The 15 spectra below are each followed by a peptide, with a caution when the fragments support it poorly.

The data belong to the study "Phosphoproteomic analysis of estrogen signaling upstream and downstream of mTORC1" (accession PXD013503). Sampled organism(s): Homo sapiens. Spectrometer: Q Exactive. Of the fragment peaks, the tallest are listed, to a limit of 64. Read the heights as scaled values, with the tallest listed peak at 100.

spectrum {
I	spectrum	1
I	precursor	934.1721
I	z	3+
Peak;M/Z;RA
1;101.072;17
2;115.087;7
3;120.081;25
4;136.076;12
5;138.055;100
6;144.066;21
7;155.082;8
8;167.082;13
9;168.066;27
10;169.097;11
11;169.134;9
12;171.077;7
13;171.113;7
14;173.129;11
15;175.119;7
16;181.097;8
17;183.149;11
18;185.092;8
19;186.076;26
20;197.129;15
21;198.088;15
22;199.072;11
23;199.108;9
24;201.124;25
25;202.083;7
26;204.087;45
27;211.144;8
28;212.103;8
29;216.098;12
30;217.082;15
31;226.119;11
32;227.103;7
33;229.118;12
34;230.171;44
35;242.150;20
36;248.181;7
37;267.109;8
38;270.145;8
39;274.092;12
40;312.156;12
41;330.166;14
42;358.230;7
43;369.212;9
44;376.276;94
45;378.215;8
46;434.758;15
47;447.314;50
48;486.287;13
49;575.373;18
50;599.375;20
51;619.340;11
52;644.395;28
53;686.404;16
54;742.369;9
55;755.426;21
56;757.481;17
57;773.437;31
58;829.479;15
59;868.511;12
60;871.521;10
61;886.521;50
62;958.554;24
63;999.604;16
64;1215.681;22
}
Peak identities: 101.072: imm. Q, 230.171: cleaved tag, 312.156: internal ITD-H2O, 330.166: internal ITD, 358.230: b1+, 376.276: y1+, 447.314: y2+, 486.287: b2+, 575.373: y3+, 599.375: b3+, 644.395: y4-H3PO4+, 686.404: b4+, 742.369: y4+, 755.426: b5-H2O+, 757.481: y5-H3PO4+, 773.437: b5+, 868.511: b6-H2O+, 871.521: y6-H3PO4+, 886.521: b6+, 958.554: y7-H3PO4+, 999.604: b7+, 1215.681: b9+
First choice: [TMT6plex]-QQLSSLITDLQSSISNLS[Phospho]QAK[TMT6plex] with an M+1 precursor
Conf.: 0.99
Chemical formula: C111[13C]8H206N29[15N]2O43P
Cleavages seen: 12 of 20
Precursor neutral mass: 2799.494 Da (M+1 peak)
Order taken from the database: T8-D9, L10-L17

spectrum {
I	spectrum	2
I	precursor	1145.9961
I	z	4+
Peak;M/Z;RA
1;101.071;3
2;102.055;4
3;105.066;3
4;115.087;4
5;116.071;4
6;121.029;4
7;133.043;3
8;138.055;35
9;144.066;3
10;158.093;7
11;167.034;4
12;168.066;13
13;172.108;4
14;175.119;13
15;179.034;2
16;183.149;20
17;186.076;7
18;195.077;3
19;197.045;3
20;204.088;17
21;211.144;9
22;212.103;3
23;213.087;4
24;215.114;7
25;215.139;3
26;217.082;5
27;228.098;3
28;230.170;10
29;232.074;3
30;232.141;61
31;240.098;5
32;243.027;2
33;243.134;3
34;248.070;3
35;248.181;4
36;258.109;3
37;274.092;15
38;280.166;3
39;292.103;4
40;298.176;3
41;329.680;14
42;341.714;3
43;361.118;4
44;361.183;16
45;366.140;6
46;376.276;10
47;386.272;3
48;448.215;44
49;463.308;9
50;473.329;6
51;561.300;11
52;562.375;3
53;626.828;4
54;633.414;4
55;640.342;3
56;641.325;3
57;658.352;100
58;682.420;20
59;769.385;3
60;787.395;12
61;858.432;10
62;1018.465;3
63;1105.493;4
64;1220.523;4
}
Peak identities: no ion series assigned
First choice: no reliable match
Precursor neutral mass: 4579.955 Da

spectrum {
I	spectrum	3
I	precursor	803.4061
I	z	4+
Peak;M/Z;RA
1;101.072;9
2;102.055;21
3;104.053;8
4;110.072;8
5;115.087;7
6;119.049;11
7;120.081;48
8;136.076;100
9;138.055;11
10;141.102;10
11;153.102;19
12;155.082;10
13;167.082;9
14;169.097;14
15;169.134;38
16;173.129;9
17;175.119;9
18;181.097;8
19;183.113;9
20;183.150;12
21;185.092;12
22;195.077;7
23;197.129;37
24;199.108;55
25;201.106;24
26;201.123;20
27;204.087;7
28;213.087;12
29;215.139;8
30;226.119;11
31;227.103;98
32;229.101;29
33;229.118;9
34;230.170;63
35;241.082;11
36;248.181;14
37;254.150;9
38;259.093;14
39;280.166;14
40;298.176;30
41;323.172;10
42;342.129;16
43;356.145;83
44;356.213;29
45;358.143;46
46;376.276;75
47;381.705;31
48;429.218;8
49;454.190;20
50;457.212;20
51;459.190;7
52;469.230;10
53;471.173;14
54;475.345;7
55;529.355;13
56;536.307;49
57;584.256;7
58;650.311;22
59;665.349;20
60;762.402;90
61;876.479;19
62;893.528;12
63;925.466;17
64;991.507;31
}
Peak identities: no ion series assigned
First choice: unknown
Precursor neutral mass: 3209.595 Da

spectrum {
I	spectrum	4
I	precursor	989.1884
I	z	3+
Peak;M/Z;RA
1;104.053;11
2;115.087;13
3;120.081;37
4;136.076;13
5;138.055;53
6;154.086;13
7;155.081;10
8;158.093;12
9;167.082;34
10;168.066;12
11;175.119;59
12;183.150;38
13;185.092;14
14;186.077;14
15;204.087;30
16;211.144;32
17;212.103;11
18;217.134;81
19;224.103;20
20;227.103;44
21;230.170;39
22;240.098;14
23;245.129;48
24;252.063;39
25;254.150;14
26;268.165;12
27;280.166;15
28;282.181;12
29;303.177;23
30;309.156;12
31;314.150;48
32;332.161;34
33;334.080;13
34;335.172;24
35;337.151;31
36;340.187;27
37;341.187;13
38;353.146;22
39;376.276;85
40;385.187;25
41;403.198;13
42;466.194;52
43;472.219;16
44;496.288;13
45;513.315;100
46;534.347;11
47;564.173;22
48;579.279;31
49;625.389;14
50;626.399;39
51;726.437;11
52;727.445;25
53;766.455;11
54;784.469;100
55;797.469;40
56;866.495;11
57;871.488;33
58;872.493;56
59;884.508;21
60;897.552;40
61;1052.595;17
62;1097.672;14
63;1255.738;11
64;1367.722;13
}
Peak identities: no ion series assigned
First choice: not identified
Precursor neutral mass: 2964.543 Da

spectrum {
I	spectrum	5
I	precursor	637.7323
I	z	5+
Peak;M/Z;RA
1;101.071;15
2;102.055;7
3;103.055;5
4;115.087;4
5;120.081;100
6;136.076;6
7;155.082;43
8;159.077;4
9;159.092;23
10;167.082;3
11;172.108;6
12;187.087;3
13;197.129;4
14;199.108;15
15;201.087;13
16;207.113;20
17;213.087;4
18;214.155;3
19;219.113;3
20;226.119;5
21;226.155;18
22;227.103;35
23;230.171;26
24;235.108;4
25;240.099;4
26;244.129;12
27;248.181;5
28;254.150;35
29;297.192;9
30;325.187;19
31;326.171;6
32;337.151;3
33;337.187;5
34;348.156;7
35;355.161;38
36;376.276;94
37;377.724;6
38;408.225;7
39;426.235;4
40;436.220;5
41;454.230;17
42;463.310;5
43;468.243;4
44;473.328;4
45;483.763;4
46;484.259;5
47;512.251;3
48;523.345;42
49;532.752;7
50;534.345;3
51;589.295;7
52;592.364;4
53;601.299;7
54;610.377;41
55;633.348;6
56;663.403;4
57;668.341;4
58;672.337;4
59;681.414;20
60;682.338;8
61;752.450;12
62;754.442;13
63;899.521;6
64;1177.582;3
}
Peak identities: no ion series assigned
First choice: no confident match
Precursor neutral mass: 3183.625 Da

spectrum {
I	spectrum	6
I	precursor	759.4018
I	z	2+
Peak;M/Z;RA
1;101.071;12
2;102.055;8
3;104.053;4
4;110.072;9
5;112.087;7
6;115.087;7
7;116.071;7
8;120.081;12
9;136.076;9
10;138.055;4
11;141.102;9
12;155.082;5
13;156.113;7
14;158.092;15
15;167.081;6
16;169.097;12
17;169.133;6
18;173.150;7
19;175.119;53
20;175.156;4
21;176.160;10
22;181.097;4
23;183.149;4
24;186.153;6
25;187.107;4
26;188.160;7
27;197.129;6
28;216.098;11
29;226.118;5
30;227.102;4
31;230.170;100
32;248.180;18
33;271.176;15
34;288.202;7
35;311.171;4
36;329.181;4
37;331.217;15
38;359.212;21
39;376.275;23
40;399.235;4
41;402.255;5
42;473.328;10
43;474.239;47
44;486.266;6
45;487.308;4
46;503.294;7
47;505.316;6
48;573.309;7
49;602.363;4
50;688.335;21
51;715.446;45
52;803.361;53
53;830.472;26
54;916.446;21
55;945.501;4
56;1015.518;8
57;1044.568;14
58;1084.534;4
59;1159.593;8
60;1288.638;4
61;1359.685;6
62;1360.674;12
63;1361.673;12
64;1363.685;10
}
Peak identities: 101.071: imm. Q, 102.055: imm. E, 112.087: imm. R-NH3, 158.092: y1-NH3+, 169.097: internal VS-H2O, 175.119: y1+, 187.107: internal VS, 216.098: internal SQ, 230.170: cleaved tag, 271.176: y2-NH3+, 288.202: y2+, 311.171: internal SQL-H2O, 329.181: internal SQL, 331.217: a1+, 359.212: b1+, 399.235: y3-NH3+, 474.239: b2+, 486.266: y4-NH3+, 503.294: y4+, 573.309: b3+, 602.363: y5+, 688.335: b4+, 715.446: y6+, 803.361: b5+, 830.472: y7+, 916.446: b6+, 945.501: y8+, 1015.518: b7+, 1044.568: y9+, 1084.534: b8-H2O+, 1159.593: y10+
First choice: [TMT6plex]-EDVDDLVSQLR
Conf.: 0.99
Chemical formula: C61[13C]4H109N16[15N]O24
Error: -3.0 ppm
Cleavages seen: 9 of 10
Precursor neutral mass: 1516.789 Da
Order taken from the database: S8-Q9

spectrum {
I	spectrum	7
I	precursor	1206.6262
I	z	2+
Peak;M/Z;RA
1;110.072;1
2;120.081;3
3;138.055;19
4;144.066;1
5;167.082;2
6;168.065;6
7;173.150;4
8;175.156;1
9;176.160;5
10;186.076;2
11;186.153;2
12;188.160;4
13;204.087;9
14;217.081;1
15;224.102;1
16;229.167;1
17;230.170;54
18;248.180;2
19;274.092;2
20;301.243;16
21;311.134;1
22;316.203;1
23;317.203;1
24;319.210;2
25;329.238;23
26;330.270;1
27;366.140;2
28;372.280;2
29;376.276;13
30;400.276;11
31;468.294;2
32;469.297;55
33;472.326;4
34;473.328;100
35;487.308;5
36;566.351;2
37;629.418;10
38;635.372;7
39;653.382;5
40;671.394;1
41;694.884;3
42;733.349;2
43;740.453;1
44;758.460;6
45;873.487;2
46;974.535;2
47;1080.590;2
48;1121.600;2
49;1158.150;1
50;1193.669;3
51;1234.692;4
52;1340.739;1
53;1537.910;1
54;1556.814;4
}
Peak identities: 120.081: imm. F, 217.081: internal TD, 230.170: cleaved tag, 301.243: a1+, 329.238: b1+, 372.280: a2+, 376.276: y1+, 400.276: b2+, 469.297: b3-H3PO4+, 473.328: y2+, 566.351: b4-H3PO4+, 629.418: y4+, 653.382: b5-H3PO4+, 733.349: b5-H2O+, 740.453: y5-H2O+, 758.460: y5+, 873.487: y6+, 974.535: y7+, 1080.590: b10-H3PO4+, 1121.600: y8+, 1193.669: b11-H3PO4+, 1234.692: y9+, 1340.739: b12-H3PO4+, 1556.814: b14-H3PO4+
First choice: [TMT6plex]-VAS[Phospho]PSPSGSVLFTDEGVPK[TMT6plex]
Conf.: 0.60
Could also be: [TMT6plex]-VASPS[Phospho]PSGSVLFTDEGVPK[TMT6plex] (0.15); [TMT6plex]-VASPSPS[Phospho]GSVLFTDEGVPK[TMT6plex] (0.10); [TMT6plex]-VASPSPSGS[Phospho]VLFTDEGVPK[TMT6plex] (0.10)
Same sequence; the site is what is uncertain.
Precursor neutral mass: 2411.238 Da

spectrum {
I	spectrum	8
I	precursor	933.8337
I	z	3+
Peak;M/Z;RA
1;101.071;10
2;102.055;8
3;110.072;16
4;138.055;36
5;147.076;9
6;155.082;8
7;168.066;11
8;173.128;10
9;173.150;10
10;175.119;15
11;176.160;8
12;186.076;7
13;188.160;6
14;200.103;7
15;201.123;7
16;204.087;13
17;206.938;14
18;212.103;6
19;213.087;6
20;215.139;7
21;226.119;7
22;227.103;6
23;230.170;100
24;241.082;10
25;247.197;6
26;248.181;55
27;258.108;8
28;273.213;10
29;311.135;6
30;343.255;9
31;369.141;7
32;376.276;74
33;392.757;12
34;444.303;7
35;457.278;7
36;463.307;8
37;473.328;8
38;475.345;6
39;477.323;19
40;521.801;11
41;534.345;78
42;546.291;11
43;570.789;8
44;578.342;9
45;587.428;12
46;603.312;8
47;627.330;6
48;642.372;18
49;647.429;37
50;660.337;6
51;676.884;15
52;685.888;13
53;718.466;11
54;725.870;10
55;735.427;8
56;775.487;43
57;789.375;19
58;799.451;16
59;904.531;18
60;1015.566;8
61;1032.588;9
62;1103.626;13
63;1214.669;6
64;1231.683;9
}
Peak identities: 101.071: imm. Q, 102.055: imm. E, 200.103: internal QA, 230.170: cleaved tag, 258.108: internal QE, 376.276: y1+, 392.757: b3-H3PO4++, 457.278: b4-H3PO4++, 477.323: y2+, 521.801: b5-H3PO4++, 534.345: y3+, 570.789: b5++, 578.342: b6-H3PO4++, 587.428: b1+, 627.330: b6++, 642.372: b7-H3PO4++, 647.429: y4+, 685.888: b8-H3PO4++, 718.466: y5+, 725.870: b8-H2O++, 735.427: b9-H3PO4++, 775.487: y6+, 799.451: b10-H3PO4++, 904.531: y7+, 1015.566: y8-NH3+, 1032.588: y8+, 1103.626: y9+, 1231.683: y10+
First choice: [TMT6plex]-K[TMT6plex]QS[Phospho]EELQSVQAQEGALGTK[TMT6plex] with an M+1 precursor
Conf.: 0.99
Chemical formula: C108[13C]12H204N28[15N]3O42P
Cleavages seen: 13 of 18
Precursor neutral mass: 2798.479 Da (M+1 peak)
Order taken from the database: Q2-E5, Q7-V9

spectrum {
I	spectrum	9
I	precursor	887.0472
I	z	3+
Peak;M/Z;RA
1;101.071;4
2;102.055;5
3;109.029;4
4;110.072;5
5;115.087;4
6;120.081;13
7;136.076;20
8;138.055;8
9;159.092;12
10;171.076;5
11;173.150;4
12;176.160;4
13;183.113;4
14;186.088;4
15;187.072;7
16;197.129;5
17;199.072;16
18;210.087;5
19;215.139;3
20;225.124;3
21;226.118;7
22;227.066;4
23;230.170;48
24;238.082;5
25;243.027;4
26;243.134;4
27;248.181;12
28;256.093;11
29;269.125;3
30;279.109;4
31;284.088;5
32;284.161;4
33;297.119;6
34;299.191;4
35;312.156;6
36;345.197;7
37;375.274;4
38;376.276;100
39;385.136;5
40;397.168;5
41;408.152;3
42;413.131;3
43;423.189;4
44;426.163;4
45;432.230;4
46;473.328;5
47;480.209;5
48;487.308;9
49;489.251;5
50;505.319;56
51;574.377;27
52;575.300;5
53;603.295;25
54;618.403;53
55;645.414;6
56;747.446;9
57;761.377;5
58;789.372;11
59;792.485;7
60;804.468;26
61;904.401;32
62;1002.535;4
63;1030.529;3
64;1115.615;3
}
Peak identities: no ion series assigned
First choice: no peptide assigned
Precursor neutral mass: 2658.120 Da

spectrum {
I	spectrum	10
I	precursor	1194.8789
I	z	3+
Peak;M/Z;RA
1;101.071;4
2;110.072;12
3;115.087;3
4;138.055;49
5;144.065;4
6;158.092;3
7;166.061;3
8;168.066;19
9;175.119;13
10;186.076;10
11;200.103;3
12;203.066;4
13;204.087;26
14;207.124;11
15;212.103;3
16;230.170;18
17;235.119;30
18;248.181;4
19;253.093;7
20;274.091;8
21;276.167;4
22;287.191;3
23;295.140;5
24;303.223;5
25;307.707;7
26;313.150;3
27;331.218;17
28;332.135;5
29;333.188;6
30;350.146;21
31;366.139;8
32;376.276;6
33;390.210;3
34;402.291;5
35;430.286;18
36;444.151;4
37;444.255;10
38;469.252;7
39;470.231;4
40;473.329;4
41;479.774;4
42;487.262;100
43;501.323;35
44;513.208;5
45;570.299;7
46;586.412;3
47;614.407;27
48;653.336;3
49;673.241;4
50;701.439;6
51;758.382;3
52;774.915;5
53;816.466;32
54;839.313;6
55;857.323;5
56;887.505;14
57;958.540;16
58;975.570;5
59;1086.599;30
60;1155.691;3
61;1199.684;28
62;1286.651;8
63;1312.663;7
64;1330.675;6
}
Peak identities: no ion series assigned
First choice: unknown
Precursor neutral mass: 3581.615 Da

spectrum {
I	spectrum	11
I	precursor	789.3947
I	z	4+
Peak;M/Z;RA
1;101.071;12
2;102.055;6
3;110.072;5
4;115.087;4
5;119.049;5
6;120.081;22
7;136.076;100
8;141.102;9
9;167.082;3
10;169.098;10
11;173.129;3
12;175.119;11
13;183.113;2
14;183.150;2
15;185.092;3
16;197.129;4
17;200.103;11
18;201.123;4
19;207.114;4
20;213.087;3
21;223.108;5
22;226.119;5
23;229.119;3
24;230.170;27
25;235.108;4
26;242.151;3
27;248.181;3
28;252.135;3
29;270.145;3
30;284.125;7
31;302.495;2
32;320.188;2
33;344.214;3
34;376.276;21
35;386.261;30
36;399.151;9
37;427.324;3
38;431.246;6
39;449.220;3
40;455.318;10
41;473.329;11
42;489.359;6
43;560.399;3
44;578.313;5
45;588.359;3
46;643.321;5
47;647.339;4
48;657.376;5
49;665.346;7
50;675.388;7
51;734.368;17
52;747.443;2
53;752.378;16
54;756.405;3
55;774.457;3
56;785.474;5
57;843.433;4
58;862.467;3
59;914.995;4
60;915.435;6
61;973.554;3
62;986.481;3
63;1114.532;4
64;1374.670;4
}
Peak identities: no ion series assigned
First choice: none found
Precursor neutral mass: 3153.550 Da

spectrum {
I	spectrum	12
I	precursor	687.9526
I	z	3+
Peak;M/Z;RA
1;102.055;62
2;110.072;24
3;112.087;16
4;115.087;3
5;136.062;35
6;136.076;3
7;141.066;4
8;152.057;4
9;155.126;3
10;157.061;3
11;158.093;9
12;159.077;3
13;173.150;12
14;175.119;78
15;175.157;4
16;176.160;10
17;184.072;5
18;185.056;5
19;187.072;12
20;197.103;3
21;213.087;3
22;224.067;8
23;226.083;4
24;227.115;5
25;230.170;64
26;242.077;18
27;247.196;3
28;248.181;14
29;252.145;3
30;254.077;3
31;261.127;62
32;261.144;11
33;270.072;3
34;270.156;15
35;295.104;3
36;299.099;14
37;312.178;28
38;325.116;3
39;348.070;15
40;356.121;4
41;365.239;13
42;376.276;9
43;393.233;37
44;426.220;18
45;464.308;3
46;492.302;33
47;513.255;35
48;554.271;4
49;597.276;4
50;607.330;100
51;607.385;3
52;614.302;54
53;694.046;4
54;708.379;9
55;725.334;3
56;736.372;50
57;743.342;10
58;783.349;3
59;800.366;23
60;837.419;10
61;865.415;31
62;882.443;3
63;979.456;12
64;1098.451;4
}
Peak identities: no ion series assigned
First choice: no confident match
Precursor neutral mass: 2060.836 Da

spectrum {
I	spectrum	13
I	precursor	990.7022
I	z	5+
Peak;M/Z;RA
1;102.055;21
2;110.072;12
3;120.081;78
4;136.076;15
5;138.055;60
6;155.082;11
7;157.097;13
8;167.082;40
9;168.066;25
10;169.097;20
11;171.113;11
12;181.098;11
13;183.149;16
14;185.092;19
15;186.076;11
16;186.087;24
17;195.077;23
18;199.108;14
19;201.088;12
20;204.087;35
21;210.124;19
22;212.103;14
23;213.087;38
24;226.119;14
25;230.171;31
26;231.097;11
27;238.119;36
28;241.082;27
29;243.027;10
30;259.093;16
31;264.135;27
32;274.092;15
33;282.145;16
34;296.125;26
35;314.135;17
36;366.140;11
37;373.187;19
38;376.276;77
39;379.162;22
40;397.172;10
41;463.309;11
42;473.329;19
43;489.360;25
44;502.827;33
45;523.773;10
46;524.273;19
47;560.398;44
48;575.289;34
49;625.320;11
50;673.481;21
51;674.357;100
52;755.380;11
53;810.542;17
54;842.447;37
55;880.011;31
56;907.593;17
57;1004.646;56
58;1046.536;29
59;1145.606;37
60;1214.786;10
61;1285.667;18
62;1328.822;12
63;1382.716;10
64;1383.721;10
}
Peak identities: no ion series assigned
First choice: no confident match
Precursor neutral mass: 4948.475 Da

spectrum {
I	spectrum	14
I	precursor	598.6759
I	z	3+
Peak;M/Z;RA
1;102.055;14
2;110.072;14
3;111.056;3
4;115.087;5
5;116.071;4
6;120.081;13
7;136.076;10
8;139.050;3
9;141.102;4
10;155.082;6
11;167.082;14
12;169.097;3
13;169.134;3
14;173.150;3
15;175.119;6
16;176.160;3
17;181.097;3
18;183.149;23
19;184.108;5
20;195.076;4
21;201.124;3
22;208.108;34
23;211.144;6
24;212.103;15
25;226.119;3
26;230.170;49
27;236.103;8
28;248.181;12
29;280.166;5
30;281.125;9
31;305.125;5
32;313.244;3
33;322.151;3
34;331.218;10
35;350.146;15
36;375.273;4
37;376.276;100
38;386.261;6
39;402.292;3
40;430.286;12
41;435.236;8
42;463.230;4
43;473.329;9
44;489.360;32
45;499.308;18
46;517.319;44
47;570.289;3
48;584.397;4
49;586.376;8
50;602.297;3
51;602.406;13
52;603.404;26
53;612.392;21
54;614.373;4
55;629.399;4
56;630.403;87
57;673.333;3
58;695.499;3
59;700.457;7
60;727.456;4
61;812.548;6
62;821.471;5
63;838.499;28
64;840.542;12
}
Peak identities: 183.149: internal LP-CO, 184.108: internal PN-CO, 201.124: internal SL, 211.144: internal LP, 212.103: internal PN, 230.170: cleaved tag, 331.218: b1+, 376.276: y1+, 402.292: a2+, 430.286: b2+, 489.360: y2+, 499.308: b3-H2O+, 517.319: b3+, 586.376: y3-NH3+, 602.406: a4+, 603.404: y3+, 612.392: b4-H2O+, 630.403: b4+, 700.457: y4+, 727.456: b5+, 812.548: a6+, 840.542: b6+
First choice: [TMT6plex]-TVSLPLSS[Phospho]PNIK[TMT6plex]
Conf.: 0.80
Could also be: [TMT6plex]-TVSLPLS[Phospho]SPNIK[TMT6plex] (0.20)
Same sequence; the site is what is uncertain.
Precursor neutral mass: 1793.006 Da

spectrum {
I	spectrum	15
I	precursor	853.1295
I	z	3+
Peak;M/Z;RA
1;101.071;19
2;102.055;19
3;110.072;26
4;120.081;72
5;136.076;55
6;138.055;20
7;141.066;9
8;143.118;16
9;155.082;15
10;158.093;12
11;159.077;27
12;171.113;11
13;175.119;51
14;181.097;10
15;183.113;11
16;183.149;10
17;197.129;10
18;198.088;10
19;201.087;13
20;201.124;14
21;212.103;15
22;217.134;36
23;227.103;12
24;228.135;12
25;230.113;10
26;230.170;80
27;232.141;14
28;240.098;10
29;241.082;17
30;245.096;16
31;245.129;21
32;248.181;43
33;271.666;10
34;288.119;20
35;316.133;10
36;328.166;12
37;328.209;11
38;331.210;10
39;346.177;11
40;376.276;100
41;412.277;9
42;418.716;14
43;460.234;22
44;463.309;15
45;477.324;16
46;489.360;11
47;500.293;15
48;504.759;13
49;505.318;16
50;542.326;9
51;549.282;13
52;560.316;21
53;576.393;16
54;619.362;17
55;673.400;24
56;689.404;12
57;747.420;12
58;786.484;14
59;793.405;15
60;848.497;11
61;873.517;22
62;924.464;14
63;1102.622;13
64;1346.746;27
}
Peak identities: no ion series assigned
First choice: unknown
Precursor neutral mass: 2556.367 Da